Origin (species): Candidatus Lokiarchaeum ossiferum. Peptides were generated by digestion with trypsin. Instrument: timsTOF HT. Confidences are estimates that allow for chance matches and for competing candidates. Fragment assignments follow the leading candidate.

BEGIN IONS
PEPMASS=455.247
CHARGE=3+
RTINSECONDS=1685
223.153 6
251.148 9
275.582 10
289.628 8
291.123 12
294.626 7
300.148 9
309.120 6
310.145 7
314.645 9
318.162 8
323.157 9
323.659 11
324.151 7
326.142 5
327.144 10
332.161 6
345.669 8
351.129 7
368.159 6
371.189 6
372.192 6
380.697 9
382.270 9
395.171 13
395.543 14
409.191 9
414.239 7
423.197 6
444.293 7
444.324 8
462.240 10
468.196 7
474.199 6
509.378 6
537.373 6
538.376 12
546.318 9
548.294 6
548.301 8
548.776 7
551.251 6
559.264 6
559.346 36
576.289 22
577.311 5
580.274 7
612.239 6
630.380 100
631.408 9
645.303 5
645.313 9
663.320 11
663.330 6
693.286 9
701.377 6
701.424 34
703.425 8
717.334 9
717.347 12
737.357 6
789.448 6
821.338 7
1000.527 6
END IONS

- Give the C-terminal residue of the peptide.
  Lysine, i.e. K.

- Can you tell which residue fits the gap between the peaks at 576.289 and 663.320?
  The gap is 87.031, which matches serine (S), residue mass 87.032.

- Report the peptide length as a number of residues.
  13 amino acid residues.

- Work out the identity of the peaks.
  y4 (444.324); y5 +D (559.346); y6 +A (630.380); y7 +A (701.424); b2 +LH (251.148); b4 +PN (462.240); b5 +N (576.289); b6 +S (663.320); b6²⁺ (332.161); y11-H2O²⁺ (548.294); y11-NH3²⁺ (548.776); b5-NH3 (559.264); b6-H2O (645.313); b6-H2O²⁺ (323.157); b7-NH3 (717.334); a2 (223.153); internal AADL (371.189)

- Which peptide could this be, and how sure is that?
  {"LHPNNSAADLAIK": "near certain, 99%"}

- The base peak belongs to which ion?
  Ion y6 is the peak at m/z 630.380: the last 6 residues (ADLAIK), charge 1+.

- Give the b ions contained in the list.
  b2, b4, b5 and b6.